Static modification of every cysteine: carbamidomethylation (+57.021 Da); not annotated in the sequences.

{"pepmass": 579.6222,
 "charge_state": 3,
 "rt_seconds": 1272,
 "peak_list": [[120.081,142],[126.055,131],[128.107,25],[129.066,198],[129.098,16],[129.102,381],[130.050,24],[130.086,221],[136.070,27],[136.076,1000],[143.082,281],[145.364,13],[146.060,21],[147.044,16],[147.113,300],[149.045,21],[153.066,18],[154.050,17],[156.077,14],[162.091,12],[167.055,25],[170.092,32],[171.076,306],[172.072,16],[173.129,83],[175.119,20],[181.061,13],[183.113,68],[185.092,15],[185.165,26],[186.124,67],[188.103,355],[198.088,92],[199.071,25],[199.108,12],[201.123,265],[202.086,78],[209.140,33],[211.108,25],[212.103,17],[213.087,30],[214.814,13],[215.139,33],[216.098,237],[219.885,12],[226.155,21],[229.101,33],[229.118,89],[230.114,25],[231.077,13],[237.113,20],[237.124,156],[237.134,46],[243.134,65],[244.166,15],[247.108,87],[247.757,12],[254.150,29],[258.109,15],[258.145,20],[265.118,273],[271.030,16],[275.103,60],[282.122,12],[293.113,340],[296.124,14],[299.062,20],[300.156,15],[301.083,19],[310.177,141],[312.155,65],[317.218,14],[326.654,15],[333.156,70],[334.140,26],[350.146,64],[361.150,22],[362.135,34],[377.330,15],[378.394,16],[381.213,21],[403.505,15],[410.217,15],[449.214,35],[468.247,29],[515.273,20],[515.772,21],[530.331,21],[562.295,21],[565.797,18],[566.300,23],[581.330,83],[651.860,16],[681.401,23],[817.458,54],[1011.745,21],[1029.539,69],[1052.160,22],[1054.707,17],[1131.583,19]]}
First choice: NTYEVTPDHVLSAYK (confident, 99%)
Modified residues: none; Molecular formula: C78H117N19O26; Theoretical neutral mass: 1735.8417 Da; Error: +1.8 ppm; Matched intensity: 45%; Bond coverage: 9 of 14; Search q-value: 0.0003; Taxon: Vibrio anguillarum; Precursor neutral mass: 1735.845 Da; Order not fixed by the main ion series: N1-T2, Y3-V5, P7-D8, H9-V10
Labelled peaks: 147.11 = y1 | 310.18 = y2 | 381.21 = y3 | 468.25 = y4 | 581.33 = y5 | 817.46 = y7 | 1029.54 = y9 | 515.27 = y9²⁺ | 565.80 = y10²⁺ | 216.10 = b2 | 129.10 = y1-H2O | 130.09 = y1-NH3 | 198.09 = b2-H2O | 199.07 = b2-NH3 | 361.15 = b3-H2O | 362.14 = b3-NH3 | 188.10 = a2 | 350.15 = internal-PDH | 449.21 = internal-PDHV | 562.30 = internal-PDHVL | 136.08 = Imm-Y | 515.77 = y9²⁺ isotope | 566.30 = y10²⁺ isotope

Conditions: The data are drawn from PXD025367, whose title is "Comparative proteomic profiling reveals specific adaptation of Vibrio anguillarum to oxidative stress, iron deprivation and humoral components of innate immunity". Biological source: Vibrio anguillarum. The proteins underwent trypsin digestion. Peptides were fragmented with HCD and the spectra were recorded on Q Exactive.